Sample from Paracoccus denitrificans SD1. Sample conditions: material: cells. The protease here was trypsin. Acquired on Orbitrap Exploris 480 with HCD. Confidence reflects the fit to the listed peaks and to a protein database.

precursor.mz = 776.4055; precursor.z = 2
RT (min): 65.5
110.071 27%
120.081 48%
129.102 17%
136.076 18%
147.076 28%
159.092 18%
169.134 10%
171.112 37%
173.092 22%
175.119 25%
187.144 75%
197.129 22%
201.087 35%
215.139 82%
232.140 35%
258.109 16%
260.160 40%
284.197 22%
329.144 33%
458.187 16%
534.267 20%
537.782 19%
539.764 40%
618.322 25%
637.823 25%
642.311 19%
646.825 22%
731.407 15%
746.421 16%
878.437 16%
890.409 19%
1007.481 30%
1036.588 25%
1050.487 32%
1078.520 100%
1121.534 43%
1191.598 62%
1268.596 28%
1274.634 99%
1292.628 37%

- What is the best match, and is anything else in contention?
  AEQEALVHEAITIGA
Confidence: near certain

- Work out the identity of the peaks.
  immonium H	110.071
y2	147.076
int(IG)	171.112
a2	173.092
int(IT-CO)	187.144
int(IT-H2O)	197.129
b2	201.087
int(IT)	215.139
int(EQ)	258.109
y3	260.160
int(ALV)	284.197
b3	329.144
b4	458.187
b10^2	539.764
b12-H2O^2	637.823
b6	642.311
b12^2	646.825
b8	878.437
b9	1007.481
b10	1078.520
b11	1191.598
b12-H2O	1274.634
b12	1292.628

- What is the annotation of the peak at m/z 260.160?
  The ion y3 accounts for m/z 260.160: the last 3 residues (IGA), charge 1+.

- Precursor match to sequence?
  Calculated m/z: 776.4043; error: +1.6 ppm.

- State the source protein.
  2-oxoglutarate dehydrogenase E1 component (Pden_0555, A1AZH3), residues 974 to 988.